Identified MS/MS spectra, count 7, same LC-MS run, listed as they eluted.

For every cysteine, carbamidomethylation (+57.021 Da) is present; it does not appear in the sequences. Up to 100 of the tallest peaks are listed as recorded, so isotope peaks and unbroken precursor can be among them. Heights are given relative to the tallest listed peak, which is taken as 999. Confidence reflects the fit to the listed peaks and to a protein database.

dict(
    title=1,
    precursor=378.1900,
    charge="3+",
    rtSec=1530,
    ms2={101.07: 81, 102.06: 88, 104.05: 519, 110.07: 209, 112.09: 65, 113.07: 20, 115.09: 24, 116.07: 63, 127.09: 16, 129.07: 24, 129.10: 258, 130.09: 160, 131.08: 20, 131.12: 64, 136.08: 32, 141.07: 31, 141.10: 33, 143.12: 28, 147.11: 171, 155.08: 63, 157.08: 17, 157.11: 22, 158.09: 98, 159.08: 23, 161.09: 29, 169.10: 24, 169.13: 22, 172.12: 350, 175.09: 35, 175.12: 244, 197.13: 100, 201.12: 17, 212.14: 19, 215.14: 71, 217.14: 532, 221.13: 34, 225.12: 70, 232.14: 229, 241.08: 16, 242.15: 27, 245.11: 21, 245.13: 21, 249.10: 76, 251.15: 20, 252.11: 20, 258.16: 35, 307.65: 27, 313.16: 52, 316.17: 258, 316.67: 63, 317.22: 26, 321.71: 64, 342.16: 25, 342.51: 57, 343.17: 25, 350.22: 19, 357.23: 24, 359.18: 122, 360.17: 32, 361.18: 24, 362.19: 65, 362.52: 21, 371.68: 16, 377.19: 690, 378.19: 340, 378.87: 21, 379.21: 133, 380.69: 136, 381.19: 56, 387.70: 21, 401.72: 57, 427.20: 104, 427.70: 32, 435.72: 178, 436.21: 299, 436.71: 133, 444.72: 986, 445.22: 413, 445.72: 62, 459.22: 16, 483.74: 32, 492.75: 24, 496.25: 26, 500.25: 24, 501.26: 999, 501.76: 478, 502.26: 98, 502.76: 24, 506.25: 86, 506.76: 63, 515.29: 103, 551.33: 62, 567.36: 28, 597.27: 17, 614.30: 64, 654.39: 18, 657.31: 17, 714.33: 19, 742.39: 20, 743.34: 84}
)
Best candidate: MLQENREGR (99%)
Fragment annotation:
* 175.12 = y1
* 232.14 = y2
* 316.17 = y5++
* 380.69 = y6++
* 444.72 = y7++
* 501.26 = y8++
* 245.13 = b2
* 157.11 = y1-H2O
* 158.09 = y1-NH3
* 343.17 = y3-H2O
* 614.30 = y5-NH3
* 307.65 = y5-NH3++
* 743.34 = y6-NH3
* 435.72 = y7-H2O++
* 436.21 = y7-NH3++
* 492.75 = y8-NH3++
* 217.14 = a2
* 242.15 = int. LQ
* 101.07 = imm. Q
* 102.06 = imm. E
* 104.05 = imm. M
* 112.09 = imm. R-NH3
* 316.67 = y5++ 13C
* 381.19 = y6++ 13C
* 436.71 = y7-NH3++ 13C
* 445.22 = y7++ 13C
* 445.72 = y7++ 13C2
* 501.76 = y8++ 13C
* 502.26 = y8++ 13C2
* 502.76 = y8++ 13C3

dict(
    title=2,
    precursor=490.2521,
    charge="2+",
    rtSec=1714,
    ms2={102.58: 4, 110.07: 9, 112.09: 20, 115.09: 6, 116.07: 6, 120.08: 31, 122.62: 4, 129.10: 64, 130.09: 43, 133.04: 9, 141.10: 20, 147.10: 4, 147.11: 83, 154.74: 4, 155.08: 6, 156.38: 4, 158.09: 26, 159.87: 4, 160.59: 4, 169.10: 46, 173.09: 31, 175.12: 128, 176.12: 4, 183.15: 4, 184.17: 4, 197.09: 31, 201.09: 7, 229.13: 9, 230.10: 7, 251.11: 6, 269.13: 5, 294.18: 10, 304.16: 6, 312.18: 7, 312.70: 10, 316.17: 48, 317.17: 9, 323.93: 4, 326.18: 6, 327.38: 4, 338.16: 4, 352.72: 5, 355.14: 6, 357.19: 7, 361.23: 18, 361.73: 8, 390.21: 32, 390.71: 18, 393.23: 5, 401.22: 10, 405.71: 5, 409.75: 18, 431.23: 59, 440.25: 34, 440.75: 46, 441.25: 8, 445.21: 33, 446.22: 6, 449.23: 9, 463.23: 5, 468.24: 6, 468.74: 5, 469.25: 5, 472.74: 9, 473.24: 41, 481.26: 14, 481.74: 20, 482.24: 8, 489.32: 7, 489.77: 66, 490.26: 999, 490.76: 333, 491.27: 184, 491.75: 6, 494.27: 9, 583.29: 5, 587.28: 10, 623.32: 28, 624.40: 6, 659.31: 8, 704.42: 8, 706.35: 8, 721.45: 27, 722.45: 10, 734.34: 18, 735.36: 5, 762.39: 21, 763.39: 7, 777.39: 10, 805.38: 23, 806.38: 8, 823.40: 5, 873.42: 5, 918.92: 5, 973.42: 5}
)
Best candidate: AERETFAR (85%); alternatively something unlisted (15%)
Fragment annotation:
* 175.12 = y1
* 393.23 = y3
* 494.27 = y4
* 623.32 = y5
* 390.21 = y6++
* 201.09 = b2
* 357.19 = b3
* 587.28 = b5
* 734.34 = b6
* 805.38 = b7
* 158.09 = y1-NH3
* 229.13 = y2-NH3
* 762.39 = y6-NH3
* 173.09 = a2
* 706.35 = a6
* 777.39 = a7
* 481.74 = p-NH3++
* 112.09 = imm. R-NH3
* 120.08 = imm. F
* 176.12 = y1 13C
* 390.71 = y6++ 13C
* 482.24 = p-NH3++ 13C
* 763.39 = y6-NH3 13C
* 806.38 = b7 13C

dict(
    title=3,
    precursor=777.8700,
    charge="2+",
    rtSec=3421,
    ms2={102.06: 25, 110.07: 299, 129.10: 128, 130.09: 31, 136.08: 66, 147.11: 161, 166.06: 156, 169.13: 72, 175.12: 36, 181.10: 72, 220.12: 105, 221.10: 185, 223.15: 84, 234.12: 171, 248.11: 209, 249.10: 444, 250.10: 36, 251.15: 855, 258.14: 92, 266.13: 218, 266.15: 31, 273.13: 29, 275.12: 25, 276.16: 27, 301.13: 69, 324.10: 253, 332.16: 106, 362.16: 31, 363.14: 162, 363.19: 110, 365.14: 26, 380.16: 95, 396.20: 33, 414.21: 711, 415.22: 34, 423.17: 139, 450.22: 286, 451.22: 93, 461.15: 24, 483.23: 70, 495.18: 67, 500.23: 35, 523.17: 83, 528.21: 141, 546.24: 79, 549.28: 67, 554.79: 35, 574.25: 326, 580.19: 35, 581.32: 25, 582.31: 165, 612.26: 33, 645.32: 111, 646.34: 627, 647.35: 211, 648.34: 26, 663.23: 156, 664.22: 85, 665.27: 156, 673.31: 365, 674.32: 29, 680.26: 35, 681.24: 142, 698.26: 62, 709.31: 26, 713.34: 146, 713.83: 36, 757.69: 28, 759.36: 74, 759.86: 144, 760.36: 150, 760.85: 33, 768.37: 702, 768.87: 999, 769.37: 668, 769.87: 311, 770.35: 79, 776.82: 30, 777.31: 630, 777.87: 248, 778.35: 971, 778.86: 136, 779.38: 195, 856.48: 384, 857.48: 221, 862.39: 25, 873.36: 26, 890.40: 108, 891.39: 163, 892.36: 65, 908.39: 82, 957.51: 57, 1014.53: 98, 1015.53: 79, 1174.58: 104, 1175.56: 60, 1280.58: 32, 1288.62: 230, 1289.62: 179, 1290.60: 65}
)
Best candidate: QHNCGTPLPVSSEK via the M+1 peak (90%)
Fragment annotation:
* 147.11 = y1
* 276.16 = y2
* 363.19 = y3
* 450.22 = y4
* 549.28 = y5
* 646.34 = y6
* 856.48 = y8
* 957.51 = y9
* 1014.53 = y10
* 1174.58 = y11
* 1288.62 = y12
* 713.34 = y13++
* 266.13 = b2
* 380.16 = b3
* 698.26 = b6
* 908.39 = b8
* 129.10 = y1-H2O
* 130.09 = y1-NH3
* 258.14 = y2-H2O
* 248.11 = b2-H2O
* 249.10 = b2-NH3
* 362.16 = b3-H2O
* 363.14 = b3-NH3
* 523.17 = b4-NH3
* 580.19 = b5-NH3
* 680.26 = b6-H2O
* 681.24 = b6-NH3
* 890.40 = b8-H2O
* 891.39 = b8-NH3
* 768.37 = p-H2O++
* 768.87 = p-NH3++
* 500.23 = int. PVSSE
* 102.06 = imm. E
* 110.07 = imm. H
* 250.10 = b2-NH3 13C
* 647.35 = y6 13C
* 769.37 = p-NH3++ 13C
* 769.87 = p-NH3++ 13C2
* 857.48 = y8 13C
* 1015.53 = y10 13C
* 1289.62 = y12 13C

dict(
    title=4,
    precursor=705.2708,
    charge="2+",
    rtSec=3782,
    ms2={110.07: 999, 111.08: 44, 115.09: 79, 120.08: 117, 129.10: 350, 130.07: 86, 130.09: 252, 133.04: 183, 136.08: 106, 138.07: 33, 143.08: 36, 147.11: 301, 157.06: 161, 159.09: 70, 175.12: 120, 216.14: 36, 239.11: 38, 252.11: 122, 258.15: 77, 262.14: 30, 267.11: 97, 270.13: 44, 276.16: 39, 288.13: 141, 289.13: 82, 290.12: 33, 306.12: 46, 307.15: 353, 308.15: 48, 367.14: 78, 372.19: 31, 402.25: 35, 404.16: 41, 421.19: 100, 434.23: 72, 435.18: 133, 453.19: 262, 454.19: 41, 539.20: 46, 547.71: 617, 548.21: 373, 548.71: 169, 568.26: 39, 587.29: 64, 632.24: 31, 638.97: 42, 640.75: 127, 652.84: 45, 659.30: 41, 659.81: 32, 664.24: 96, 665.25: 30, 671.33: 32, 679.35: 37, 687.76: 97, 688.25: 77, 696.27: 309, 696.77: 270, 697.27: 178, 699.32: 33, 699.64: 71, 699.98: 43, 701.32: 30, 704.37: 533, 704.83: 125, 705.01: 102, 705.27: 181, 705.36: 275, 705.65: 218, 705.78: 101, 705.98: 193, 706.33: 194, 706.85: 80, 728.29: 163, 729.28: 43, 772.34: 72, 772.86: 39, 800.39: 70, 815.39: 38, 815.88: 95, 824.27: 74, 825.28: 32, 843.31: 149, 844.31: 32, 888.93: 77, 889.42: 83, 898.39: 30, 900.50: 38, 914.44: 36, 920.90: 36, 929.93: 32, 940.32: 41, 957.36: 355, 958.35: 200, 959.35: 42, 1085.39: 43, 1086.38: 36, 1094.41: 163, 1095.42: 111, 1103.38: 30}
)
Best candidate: Q(+0.98)WHNDCFNCK (99%)
Fragment annotation:
* 147.11 = y1
* 307.15 = y2
* 421.19 = y3
* 568.26 = y4
* 728.29 = y5
* 843.31 = y6
* 957.36 = y7
* 1094.41 = y8
* 547.71 = y8++
* 640.75 = y9++
* 453.19 = b3
* 1103.38 = b8
* 129.10 = y1-H2O
* 130.09 = y1-NH3
* 289.13 = y2-H2O
* 290.12 = y2-NH3
* 404.16 = y3-NH3
* 940.32 = y7-NH3
* 539.20 = y8-NH3++
* 632.24 = y9-NH3++
* 435.18 = b3-H2O
* 664.24 = b5-H2O
* 824.27 = b6-H2O
* 1085.39 = b8-H2O
* 288.13 = a2
* 696.27 = p-H2O++
* 705.27 = p++
* 252.11 = int. HN
* 367.14 = int. HND
* 110.07 = imm. H
* 120.08 = imm. F
* 133.04 = imm. C(cam)
* 159.09 = imm. W
* 111.08 = imm. H 13C
* 308.15 = y2 13C
* 454.19 = b3 13C
* 548.21 = y8++ 13C
* 665.25 = b5-H2O 13C
* 696.77 = p-H2O++ 13C
* 697.27 = p-H2O++ 13C2
* 705.78 = p++ 13C
* 825.28 = b6-H2O 13C
* 844.31 = y6 13C
* 1095.42 = y8 13C

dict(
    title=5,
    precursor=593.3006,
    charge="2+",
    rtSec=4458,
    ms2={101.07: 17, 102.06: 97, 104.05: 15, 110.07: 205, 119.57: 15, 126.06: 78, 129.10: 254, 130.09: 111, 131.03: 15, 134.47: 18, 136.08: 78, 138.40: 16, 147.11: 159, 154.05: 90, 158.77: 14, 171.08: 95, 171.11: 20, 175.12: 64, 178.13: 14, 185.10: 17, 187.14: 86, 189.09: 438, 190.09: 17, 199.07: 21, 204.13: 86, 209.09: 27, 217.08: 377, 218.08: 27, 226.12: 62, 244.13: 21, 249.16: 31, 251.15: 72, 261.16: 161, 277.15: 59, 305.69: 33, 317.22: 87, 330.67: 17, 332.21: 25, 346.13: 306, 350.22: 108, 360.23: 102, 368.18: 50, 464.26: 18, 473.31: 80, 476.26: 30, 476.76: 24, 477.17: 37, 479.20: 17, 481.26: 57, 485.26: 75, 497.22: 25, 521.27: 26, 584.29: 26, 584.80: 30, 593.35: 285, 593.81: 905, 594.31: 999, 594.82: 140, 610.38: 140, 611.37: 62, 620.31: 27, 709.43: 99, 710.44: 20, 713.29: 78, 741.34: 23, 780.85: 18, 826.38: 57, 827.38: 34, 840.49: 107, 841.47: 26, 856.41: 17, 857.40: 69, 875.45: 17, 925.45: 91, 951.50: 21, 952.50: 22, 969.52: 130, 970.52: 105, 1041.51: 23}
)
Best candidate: SQ(+0.98)EMVHLVNK (99%)
Fragment annotation:
* 147.11 = y1
* 261.16 = y2
* 360.23 = y3
* 473.31 = y4
* 610.38 = y5
* 305.69 = y5++
* 709.43 = y6
* 840.49 = y7
* 969.52 = y8
* 485.26 = y8++
* 217.08 = b2
* 346.13 = b3
* 477.17 = b4
* 713.29 = b6
* 826.38 = b7
* 925.45 = b8
* 129.10 = y1-H2O
* 130.09 = y1-NH3
* 244.13 = y2-NH3
* 951.50 = y8-H2O
* 952.50 = y8-NH3
* 476.26 = y8-H2O++
* 476.76 = y8-NH3++
* 199.07 = b2-H2O
* 189.09 = a2
* 584.29 = p-H2O++
* 251.15 = int. HL
* 350.22 = int. VHL
* 368.18 = int. MVH
* 464.26 = int. HLVN
* 481.26 = int. MVHL
* 497.22 = int. EMVH
* 102.06 = imm. E
* 104.05 = imm. M
* 110.07 = imm. H
* 190.09 = a2 13C
* 218.08 = b2 13C
* 710.44 = y6 13C
* 827.38 = b7 13C
* 970.52 = y8 13C

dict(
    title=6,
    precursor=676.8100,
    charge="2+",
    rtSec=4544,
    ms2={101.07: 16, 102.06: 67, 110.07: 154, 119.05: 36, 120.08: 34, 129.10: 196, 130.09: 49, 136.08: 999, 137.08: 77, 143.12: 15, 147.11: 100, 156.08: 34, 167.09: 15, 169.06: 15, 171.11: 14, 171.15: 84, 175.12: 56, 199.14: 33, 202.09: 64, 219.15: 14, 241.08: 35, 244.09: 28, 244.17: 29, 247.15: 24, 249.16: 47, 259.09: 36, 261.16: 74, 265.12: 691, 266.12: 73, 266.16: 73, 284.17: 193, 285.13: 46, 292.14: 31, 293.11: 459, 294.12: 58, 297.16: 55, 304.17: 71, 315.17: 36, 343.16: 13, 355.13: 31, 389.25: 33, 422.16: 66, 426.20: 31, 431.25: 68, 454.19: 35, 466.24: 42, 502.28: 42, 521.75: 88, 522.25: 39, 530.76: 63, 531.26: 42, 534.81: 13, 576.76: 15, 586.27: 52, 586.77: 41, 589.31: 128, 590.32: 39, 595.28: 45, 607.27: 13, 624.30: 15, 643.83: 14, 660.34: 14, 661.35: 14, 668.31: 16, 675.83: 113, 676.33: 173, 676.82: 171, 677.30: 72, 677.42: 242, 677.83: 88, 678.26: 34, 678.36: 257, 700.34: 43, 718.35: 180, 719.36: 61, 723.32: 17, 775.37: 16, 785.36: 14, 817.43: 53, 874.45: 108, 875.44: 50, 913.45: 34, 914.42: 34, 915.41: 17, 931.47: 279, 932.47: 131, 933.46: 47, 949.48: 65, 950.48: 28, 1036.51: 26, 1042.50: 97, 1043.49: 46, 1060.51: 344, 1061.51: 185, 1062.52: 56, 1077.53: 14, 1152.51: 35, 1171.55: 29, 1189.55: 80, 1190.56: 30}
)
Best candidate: YQ(+0.98)EGGVESAFHK (99%)
Fragment annotation:
* 147.11 = y1
* 284.17 = y2
* 502.28 = y4
* 589.31 = y5
* 718.35 = y6
* 817.43 = y7
* 874.45 = y8
* 931.47 = y9
* 466.24 = y9++
* 1060.51 = y10
* 530.76 = y10++
* 1189.55 = y11
* 595.28 = y11++
* 293.11 = b2
* 422.16 = b3
* 129.10 = y1-H2O
* 130.09 = y1-NH3
* 266.16 = y2-H2O
* 700.34 = y6-H2O
* 913.45 = y9-H2O
* 1042.50 = y10-H2O
* 521.75 = y10-H2O++
* 1171.55 = y11-H2O
* 586.27 = y11-H2O++
* 265.12 = a2
* 241.08 = int. Q(+0.98)E-H2O
* 244.09 = int. EGG
* 259.09 = int. Q(+0.98)E
* 285.13 = int. FH
* 343.16 = int. EGGV
* 102.06 = imm. E
* 110.07 = imm. H
* 120.08 = imm. F
* 136.08 = imm. Y
* 137.08 = imm. Y 13C
* 266.12 = a2 13C
* 294.12 = b2 13C
* 522.25 = y10-H2O++ 13C
* 531.26 = y10++ 13C
* 586.77 = y11-H2O++ 13C
* 590.32 = y5 13C
* 719.36 = y6 13C
* 875.44 = y8 13C
* 932.47 = y9 13C
* 1061.51 = y10 13C
* 1062.52 = y10 13C2

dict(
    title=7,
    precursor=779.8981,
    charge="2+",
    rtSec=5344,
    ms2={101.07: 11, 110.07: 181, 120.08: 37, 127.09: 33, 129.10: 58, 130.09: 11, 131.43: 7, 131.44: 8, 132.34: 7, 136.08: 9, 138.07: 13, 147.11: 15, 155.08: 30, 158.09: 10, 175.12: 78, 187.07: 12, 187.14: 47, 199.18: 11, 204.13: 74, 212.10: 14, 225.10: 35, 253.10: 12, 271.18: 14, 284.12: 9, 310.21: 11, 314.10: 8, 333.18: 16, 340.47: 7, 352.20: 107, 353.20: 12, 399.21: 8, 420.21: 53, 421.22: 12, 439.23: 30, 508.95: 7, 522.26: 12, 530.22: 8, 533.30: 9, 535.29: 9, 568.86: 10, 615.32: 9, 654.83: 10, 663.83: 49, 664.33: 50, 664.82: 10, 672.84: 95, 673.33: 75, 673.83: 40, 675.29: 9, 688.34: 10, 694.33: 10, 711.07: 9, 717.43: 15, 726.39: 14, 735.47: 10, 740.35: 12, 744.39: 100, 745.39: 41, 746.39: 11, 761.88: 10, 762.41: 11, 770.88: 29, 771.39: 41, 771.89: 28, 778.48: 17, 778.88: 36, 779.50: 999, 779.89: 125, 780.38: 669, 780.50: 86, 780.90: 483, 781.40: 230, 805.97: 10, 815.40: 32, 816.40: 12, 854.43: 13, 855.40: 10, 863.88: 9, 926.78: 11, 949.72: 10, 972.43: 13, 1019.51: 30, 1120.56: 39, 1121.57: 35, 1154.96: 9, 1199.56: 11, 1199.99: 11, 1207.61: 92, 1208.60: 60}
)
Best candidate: TLHSTFQPNISQ(+0.98)GK (99%)
Fragment annotation:
* 147.11 = y1
* 204.13 = y2
* 333.18 = y3
* 420.21 = y4
* 533.30 = y5
* 744.39 = y7
* 1019.51 = y9
* 1120.56 = y10
* 1207.61 = y11
* 672.84 = y12++
* 352.20 = b3
* 439.23 = b4
* 815.40 = b7
* 129.10 = y1-H2O
* 130.09 = y1-NH3
* 726.39 = y7-H2O
* 854.43 = y8-H2O
* 663.83 = y12-H2O++
* 664.33 = y12-NH3++
* 522.26 = b5-H2O
* 187.14 = a2
* 770.88 = p-H2O++
* 771.39 = p-NH3++
* 187.07 = int. Q(+0.98)G
* 212.10 = int. PN
* 225.10 = int. HS
* 101.07 = imm. Q
* 110.07 = imm. H
* 120.08 = imm. F
* 353.20 = b3 13C
* 421.22 = y4 13C
* 664.82 = y12-NH3++ 13C
* 673.33 = y12++ 13C
* 673.83 = y12++ 13C2
* 745.39 = y7 13C
* 746.39 = y7 13C2
* 771.89 = p-NH3++ 13C
* 816.40 = b7 13C
* 1121.57 = y10 13C

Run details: This sample is of Homo sapiens origin. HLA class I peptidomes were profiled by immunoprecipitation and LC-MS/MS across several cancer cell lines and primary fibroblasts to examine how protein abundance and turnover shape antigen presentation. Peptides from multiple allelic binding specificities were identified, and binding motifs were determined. The sample: material: cells; extract: HLA class I bound peptides (immunoprecipitation); fraction: SCX fraction 2. Fragmentation | HCD.